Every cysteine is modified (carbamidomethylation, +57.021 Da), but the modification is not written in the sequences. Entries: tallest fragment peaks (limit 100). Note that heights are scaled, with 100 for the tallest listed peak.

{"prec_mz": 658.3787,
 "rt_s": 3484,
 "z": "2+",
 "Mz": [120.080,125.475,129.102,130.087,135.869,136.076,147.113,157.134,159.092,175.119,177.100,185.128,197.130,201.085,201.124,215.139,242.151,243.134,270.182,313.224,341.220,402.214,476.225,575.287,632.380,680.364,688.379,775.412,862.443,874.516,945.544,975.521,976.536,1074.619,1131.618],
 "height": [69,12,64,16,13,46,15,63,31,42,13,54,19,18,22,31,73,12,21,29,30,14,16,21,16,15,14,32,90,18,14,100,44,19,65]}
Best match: ALGVLSSLVWDR 99%
Mods: none
Elemental formula: C60H98N16O17
Precursor mass error: +10.1 ppm
Share of listed intensity explained: 58%
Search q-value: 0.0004
Precursor neutral mass: 1314.743 Da
Stretches of unproven order: A1-L2, L8-V9, W10-D11
Fragment matches: 175.119 [y1] | 476.225 [y3] | 688.379 [y5] | 775.412 [y6] | 862.443 [y7] | 975.521 [y8] | 1131.618 [y10] | 185.128 [b2] | 242.151 [b3] | 341.220 [b4] | 157.134 [a2] | 313.224 [a4] | 201.124 [internal LS] | 270.182 [internal LGV] | 159.092 [imm. W]

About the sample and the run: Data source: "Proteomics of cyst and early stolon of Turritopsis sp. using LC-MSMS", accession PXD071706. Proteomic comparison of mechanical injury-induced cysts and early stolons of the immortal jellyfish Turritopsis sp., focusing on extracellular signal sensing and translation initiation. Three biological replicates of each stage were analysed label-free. Sample details: organism: Turritopsis sp; material: early stolon; treatment: mechanical injury. Enzyme: trypsin. Instrument = LTQ Orbitrap; fragmentation = HCD.